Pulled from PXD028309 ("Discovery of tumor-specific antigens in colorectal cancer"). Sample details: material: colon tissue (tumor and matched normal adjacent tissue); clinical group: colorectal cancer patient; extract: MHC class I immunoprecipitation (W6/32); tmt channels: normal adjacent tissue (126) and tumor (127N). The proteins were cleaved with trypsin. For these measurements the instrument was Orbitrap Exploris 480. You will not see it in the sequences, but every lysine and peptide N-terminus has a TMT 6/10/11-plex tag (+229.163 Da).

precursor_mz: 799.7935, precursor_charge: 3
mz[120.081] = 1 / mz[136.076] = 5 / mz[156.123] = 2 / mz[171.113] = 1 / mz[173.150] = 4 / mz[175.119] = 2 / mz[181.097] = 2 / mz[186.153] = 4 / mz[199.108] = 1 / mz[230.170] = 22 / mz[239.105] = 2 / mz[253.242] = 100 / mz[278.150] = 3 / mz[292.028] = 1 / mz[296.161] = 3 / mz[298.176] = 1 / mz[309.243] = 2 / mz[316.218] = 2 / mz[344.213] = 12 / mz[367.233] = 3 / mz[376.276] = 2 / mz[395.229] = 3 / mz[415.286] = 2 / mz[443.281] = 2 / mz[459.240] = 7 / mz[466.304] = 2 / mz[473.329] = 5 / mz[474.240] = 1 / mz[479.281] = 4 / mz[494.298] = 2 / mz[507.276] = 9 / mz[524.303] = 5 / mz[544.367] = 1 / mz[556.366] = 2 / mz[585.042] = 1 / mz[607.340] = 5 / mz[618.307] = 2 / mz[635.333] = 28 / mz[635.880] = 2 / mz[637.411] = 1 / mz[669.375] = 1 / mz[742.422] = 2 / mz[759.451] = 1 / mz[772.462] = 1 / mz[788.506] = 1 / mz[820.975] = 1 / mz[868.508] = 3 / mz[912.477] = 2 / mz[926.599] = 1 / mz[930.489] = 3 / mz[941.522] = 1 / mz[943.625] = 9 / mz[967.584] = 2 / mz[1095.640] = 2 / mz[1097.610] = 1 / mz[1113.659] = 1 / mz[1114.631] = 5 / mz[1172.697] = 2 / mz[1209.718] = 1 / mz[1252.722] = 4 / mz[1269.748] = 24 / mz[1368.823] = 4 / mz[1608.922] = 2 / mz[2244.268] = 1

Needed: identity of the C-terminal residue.
Arginine, R.

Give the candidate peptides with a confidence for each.
* NYQPPTVVPGGDLAKVQR (99%)

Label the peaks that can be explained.
- 136.076: imm(Y)
- 175.119: y(1)
- 230.170: cleaved tag
- 278.150: internal PPT-H2O
- 296.161: internal PPT
- 298.176: internal PTV
- 316.218: a(1)
- 344.213: b(1)
- 395.229: internal PPTV
- 479.281: a(2)
- 494.298: internal PPTVV
- 507.276: b(2)
- 607.340: a(3)
- 618.307: b(3)-NH3
- 635.333: b(3)
- 912.477: b(6)-H2O
- 926.599: y(6)-NH3
- 930.489: b(6)
- 943.625: y(6)
- 1172.697: y(9)
- 1252.722: y(10)-NH3
- 1269.748: y(10)
- 1368.823: y(11)

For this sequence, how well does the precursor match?
+0.2 ppm, based on a calculated m/z of 799.7933.

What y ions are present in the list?
y1, y6, y9, y10 and y11.

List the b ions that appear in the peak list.
b1, b2, b3 and b6.